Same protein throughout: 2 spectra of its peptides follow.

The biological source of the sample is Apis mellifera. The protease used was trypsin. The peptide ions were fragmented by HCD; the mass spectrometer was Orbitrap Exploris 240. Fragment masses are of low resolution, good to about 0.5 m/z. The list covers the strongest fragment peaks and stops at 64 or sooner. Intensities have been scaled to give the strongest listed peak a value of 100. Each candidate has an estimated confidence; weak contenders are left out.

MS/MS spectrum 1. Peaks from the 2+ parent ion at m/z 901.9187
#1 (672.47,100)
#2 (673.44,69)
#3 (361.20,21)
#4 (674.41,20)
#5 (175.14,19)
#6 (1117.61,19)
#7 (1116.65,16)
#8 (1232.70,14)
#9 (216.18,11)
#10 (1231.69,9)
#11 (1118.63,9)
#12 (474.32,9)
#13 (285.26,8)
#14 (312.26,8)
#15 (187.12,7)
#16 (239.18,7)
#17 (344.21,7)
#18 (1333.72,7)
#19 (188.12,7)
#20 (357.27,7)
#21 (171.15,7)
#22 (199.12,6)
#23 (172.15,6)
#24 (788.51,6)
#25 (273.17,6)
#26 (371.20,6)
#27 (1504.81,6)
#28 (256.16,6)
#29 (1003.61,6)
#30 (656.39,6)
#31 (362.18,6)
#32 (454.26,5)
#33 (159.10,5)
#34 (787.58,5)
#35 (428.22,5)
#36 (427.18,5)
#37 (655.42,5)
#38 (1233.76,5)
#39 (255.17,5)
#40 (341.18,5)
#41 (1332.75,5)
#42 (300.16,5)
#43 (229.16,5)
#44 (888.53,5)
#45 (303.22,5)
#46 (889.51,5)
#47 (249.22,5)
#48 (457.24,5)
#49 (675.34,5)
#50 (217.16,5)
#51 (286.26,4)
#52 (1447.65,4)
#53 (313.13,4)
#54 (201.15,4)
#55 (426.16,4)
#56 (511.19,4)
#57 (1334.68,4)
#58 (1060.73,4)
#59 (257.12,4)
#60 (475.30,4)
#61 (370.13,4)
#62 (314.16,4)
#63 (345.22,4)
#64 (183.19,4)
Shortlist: {"ADIGNTDGGNTDPTLWR": 0.99}
Explained peaks:
672.47 → y5
361.20 → y2
175.14 → y1
1116.65 → y10
1231.69 → y11
474.32 → y3
187.12 → b2
344.21 → y2-NH3
357.27 → b4
362.18 → y2 isotope
454.26 → b5-NH3
787.58 → y6
655.42 → y5-NH3
1332.75 → y12
300.16 → b3
888.53 → y7
457.24 → y3-NH3

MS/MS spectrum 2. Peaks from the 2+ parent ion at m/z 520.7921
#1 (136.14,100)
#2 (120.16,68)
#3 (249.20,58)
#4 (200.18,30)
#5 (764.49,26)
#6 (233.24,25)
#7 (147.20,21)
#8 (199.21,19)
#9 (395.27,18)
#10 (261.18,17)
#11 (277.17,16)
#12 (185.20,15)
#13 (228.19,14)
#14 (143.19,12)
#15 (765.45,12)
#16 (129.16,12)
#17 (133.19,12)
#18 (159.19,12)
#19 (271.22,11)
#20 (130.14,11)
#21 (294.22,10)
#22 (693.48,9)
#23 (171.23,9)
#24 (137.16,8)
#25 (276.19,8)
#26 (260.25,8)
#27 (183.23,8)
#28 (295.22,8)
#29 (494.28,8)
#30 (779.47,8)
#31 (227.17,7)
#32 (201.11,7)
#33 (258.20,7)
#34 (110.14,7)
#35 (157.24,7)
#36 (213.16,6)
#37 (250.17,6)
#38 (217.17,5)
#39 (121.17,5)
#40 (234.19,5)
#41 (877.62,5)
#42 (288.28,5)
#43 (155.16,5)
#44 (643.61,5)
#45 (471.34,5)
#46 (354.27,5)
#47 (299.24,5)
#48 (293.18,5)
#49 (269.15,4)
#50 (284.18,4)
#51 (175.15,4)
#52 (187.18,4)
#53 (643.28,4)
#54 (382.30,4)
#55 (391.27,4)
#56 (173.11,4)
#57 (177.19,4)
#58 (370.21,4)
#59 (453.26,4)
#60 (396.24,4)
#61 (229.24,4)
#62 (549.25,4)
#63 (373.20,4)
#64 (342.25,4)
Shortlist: {"YLAAQVTFK": 0.99}
Explained peaks:
120.16 → immonium F
249.20 → a2
764.49 → y7
147.20 → y1
395.27 → y3
277.17 → b2
765.45 → y7 isotope
129.16 → y1-H2O
294.22 → y2
693.48 → y6
276.19 → y2-H2O
494.28 → y4
391.27 → a4
396.24 → y3 isotope

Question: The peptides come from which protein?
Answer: 18S rRNA aminocarboxypropyltransferase (LOC409232, A0A7M7IGX4).

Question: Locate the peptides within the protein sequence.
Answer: ADIGNTDGGNTDPTLWR (131-147), YLAAQVTFK (185-193).

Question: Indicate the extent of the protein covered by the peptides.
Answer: 4% of the protein: 26 of 682 residues.